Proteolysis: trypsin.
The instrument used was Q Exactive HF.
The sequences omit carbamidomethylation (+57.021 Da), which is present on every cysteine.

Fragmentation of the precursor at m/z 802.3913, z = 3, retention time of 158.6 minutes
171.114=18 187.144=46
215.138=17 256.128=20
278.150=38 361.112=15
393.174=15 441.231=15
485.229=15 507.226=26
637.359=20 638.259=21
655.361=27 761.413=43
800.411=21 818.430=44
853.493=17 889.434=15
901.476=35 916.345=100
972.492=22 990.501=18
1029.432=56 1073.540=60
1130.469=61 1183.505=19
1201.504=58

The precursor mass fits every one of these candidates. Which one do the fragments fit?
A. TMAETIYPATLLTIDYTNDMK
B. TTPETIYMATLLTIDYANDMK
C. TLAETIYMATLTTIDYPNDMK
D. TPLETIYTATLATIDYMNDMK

D, sequence TPLETIYTATLATIDYMNDMK.

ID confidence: 98%
Peak assignments: 171.114 a2, 187.144 internal TI-CO, 215.138 internal TI, 278.150 y2, 361.112 internal MND, 393.174 y3, 441.231 b4, 507.226 y4, 637.359 b6-H2O, 638.259 y5, 655.361 b6, 800.411 b7-H2O, 818.430 b7, 901.476 b8-H2O, 916.345 y7, 972.492 b9-H2O, 990.501 b9, 1029.432 y8, 1073.540 b10-H2O, 1130.469 y9, 1183.505 y10-H2O, 1201.504 y10